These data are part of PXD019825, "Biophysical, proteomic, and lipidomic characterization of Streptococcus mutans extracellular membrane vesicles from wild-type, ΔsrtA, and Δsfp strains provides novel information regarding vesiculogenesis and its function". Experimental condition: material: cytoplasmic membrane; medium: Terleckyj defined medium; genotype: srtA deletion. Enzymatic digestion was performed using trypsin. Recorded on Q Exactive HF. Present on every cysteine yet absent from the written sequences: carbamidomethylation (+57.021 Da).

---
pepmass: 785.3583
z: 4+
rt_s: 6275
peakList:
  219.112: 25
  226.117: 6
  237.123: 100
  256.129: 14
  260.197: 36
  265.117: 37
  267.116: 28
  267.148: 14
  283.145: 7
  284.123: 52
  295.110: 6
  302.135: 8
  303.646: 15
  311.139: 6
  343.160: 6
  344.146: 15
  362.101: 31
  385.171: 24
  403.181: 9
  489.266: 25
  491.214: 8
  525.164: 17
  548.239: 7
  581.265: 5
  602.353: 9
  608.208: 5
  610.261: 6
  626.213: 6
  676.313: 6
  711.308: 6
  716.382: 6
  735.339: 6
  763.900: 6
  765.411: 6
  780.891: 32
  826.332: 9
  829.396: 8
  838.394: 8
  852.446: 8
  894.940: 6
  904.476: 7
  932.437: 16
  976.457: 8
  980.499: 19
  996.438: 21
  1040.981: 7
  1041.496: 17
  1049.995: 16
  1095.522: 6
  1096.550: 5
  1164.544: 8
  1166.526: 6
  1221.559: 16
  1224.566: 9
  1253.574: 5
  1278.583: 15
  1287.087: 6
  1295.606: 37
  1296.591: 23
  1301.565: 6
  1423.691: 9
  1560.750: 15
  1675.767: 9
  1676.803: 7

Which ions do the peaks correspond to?
237.123 = int(TY-CO), 284.123 = b(3)-H2O, 265.117 = int(TY), 1295.606 = y(11), 260.197 = y(2), 780.891 = y(13)²⁺, 362.101 = int(MDD), 267.116 = int(YM-CO), 489.266 = y(4), 385.171 = b(4)-H2O, 980.499 = y(8), 525.164 = int(YMDD), 1041.496 = y(17)-NH3²⁺, 1221.559 = y(20)²⁺, 1049.995 = y(17)²⁺, 1560.750 = y(13), 344.146 = int(DDI), 1278.583 = y(11)-NH3, 1675.767 = y(14), 1423.691 = y(12), 1224.566 = y(10), 602.353 = y(5), 403.181 = b(4), 976.457 = y(16)²⁺, 829.396 = y(14)-H2O²⁺, 838.394 = y(14)²⁺, 302.135 = b(3), 491.214 = int(DDIF), 852.446 = y(7), 1040.981 = y(17)-H2O²⁺, 548.239 = b(5)-H2O, 283.145 = int(FY-CO), 894.940 = y(15)²⁺, 295.110 = int(YM), 1095.522 = y(9), 343.160 = int(IND), 311.139 = int(FY), 1287.087 = y(21)²⁺, 765.411 = y(6)

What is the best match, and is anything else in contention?
DSVTYMDDIFYLN[Deamidated]HKAEDQSYINDLK - firm

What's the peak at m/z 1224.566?
The ion at m/z 1224.566 is y(10), corresponding to the last 10 residues (EDQSYINDLK), charge 1+.

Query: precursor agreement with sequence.
Calculation gives m/z 785.3617, hence an error of -4.3 ppm.